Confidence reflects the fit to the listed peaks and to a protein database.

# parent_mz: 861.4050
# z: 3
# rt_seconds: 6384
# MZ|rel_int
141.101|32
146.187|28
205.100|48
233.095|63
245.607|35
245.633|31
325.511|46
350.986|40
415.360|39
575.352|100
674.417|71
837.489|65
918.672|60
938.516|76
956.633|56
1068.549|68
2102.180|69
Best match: TMFFGEDSSAEAEIETYVSTLVR (0.60)
Annotated peaks: 205.100 -> a2 | 233.095 -> b2 | 575.352 -> y5 | 674.417 -> y6 | 837.489 -> y7 | 938.516 -> y8

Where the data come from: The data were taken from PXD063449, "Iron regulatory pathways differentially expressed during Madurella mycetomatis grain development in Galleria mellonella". The sample was obtained from Madurella mycetomatis. Madurella mycetomatis grain formation was studied in a Galleria mellonella larval infection model by transcriptomics. Sample conditions: strain: MM55; material: mycelia; treatment: iron limitation; time: 7 days; medium: iron-deplete yeast nitrogen base with glucose and glutamine, pH 6.5; extract: SDS lysate, FASP tryptic digest. The protease used was trypsin. Recorded with HCD fragmentation (instrument: Q Exactive).